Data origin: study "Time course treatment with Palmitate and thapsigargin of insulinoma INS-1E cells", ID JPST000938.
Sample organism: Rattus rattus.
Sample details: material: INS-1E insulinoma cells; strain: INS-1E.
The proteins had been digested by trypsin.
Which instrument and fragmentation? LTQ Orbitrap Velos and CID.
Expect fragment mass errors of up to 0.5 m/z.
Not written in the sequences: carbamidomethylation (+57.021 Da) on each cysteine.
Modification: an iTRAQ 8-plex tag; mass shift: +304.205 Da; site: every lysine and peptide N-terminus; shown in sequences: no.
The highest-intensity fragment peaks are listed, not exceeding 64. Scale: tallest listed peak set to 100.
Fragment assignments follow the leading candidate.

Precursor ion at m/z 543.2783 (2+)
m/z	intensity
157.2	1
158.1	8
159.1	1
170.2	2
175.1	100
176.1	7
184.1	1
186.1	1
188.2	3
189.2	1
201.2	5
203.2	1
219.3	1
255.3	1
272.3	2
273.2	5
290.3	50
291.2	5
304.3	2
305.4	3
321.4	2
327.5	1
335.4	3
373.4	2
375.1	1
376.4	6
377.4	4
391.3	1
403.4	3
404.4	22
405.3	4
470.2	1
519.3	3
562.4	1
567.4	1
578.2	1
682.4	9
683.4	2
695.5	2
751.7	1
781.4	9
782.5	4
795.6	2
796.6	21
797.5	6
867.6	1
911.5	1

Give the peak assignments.
y1-NH3+ 158.1; y1+ 175.1; y2-NH3+ 273.2; y2+ 290.3; a1+ 376.4; b1+ 404.4; y5+ 519.3; y6+ 682.4; y6+ 13C 683.4; b5+ 796.6; b5+ 13C 797.5

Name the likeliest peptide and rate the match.
VYGGDDR [0.98]

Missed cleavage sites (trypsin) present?
It has none.